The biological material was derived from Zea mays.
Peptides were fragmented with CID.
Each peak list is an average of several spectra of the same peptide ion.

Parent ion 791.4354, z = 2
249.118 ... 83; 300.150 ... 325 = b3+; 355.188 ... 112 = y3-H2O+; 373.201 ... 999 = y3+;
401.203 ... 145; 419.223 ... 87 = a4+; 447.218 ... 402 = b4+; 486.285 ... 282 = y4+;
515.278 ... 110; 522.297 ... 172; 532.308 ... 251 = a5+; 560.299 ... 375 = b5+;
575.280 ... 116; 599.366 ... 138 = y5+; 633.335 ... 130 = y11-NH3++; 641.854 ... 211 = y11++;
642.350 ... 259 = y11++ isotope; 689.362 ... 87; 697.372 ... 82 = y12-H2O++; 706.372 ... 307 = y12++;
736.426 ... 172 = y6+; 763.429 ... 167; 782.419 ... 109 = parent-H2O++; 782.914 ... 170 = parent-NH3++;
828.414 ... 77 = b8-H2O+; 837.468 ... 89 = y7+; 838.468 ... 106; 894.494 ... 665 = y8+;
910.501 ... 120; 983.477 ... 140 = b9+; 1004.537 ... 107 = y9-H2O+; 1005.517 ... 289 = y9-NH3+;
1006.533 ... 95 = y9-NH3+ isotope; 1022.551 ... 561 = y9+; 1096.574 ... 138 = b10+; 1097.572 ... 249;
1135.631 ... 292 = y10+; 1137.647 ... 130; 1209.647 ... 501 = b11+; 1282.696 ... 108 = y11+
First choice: GLEFLQGTHLLPEK
Confidence in the match: firm, 99%
Chemical formula: C73H116N18O21
Matched intensity: 83%
Backbone bonds with an ion: 10 of 13